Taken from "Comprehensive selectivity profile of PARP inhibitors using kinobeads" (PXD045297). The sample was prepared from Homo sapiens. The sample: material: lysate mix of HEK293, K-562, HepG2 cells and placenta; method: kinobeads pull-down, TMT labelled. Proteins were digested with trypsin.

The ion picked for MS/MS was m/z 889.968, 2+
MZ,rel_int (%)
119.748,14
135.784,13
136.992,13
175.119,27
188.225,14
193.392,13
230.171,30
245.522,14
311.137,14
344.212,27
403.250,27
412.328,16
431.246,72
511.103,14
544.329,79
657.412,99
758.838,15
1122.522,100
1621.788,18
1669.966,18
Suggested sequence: (+229.16)-NSLLPFANETNSSR
Est. probability: 90%
Other contenders: none in contention
Modifications: a TMT 6/10/11-plex tag on the N-terminus | Formula: C73[13C]4H124N21[15N]O26 | Monoisotopic mass: 1777.9162 Da | Share of listed intensity explained: 72% | Cleavages seen: 5 of 13
Peak annotations:
y1 +R: 175.119
y10: 1122.522
b1 +(+229.16)-N: 344.212
b2 +S: 431.246
b3 +L: 544.329
b4 +L: 657.412
a2: 403.250
tag ion: 230.171